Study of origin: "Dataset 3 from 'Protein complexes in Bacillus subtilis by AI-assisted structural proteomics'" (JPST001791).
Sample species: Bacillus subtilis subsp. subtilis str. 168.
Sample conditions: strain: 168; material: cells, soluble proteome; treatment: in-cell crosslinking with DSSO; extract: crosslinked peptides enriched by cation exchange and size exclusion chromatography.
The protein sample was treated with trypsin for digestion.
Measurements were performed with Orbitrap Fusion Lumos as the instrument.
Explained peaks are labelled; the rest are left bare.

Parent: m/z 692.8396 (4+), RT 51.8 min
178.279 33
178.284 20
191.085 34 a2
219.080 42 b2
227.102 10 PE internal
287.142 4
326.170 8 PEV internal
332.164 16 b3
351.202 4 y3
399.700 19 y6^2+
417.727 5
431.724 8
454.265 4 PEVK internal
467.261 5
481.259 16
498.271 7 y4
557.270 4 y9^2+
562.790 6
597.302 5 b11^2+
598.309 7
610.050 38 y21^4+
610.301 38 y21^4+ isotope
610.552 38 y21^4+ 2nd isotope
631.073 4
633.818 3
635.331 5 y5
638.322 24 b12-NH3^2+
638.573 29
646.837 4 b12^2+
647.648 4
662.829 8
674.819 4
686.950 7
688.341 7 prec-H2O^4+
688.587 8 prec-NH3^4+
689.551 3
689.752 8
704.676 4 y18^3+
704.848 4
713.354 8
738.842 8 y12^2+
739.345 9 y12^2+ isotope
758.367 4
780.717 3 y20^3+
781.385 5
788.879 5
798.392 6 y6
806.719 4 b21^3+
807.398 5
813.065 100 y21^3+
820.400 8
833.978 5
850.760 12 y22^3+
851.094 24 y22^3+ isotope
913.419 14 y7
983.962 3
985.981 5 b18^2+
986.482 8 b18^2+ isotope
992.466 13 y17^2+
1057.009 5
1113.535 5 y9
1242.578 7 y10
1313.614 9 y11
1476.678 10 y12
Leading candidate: SMLPEVKPSSHVYAETVDYHFFGK
Estimated confidence: confident, 99%
Competing matches: n/a
Calculated mass: 2767.3316 Da | Error: -0.8 ppm | Matched intensity: 71% | Cleavages seen: 15 of 23 | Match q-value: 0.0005 | Source protein: Glycerol kinase (glpK, P18157) | Location: 211-234 | Precursor neutral mass: 2767.329 Da